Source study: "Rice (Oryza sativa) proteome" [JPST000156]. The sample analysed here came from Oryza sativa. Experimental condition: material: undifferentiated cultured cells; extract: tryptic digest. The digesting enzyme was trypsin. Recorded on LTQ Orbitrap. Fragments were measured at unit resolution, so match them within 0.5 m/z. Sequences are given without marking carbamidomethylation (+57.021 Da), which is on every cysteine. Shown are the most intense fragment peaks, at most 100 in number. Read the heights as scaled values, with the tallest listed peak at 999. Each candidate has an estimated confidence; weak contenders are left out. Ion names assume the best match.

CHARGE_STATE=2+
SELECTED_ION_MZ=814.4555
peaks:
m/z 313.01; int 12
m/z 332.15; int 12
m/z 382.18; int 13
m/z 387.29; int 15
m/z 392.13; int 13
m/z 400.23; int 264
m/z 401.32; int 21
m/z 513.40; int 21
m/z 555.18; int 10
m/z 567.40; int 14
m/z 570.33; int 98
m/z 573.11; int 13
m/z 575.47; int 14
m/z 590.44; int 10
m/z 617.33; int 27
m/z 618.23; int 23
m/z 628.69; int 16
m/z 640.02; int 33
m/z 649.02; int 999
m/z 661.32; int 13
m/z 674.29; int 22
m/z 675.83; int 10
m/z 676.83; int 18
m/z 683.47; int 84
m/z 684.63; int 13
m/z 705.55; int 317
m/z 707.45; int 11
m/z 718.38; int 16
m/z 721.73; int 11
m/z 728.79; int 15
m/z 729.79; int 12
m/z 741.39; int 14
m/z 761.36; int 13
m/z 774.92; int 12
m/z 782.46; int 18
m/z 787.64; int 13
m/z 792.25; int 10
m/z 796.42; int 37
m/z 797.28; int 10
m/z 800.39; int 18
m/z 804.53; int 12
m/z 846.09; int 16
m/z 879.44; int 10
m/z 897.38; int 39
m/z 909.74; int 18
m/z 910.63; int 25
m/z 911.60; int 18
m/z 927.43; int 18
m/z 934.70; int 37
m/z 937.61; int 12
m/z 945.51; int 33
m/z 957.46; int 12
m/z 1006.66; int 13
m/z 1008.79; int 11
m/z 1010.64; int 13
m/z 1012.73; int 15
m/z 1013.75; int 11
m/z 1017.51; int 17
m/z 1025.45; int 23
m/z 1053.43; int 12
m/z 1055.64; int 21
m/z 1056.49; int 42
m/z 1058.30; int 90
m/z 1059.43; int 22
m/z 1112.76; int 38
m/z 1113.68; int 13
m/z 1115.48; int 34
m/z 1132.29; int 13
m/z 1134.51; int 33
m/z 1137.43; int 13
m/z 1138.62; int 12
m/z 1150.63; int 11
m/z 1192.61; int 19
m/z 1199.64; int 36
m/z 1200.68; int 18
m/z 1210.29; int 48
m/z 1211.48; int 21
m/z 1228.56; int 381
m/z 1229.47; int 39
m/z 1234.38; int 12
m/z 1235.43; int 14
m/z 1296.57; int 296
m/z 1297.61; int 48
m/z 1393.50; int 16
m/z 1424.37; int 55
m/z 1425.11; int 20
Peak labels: 400.23 -> y4; 513.40 -> y5; 570.33 -> y6; 640.02 -> y13-H2O++; 649.02 -> y13++; 683.47 -> y7; 684.63 -> y7 isotope; 705.55 -> y14++; 910.63 -> y9; 911.60 -> y9 isotope; 945.51 -> b9; 1025.45 -> y10; 1058.30 -> b10; 1059.43 -> b10 isotope; 1112.76 -> y11; 1113.68 -> y11 isotope; 1115.48 -> b11; 1199.64 -> y12; 1200.68 -> y12 isotope; 1228.56 -> b12; 1229.47 -> b12 isotope; 1296.57 -> y13; 1297.61 -> y13 isotope
Plausible peptides:
1) FALPSSDQVLGLPVGK (confidence 99%)
Modifications: none | Formula: C75H122N18O22 | Theoretical neutral mass: 1626.8981 Da | Share of listed intensity explained: 73% | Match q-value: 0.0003 | Precursor neutral mass: 1626.896 Da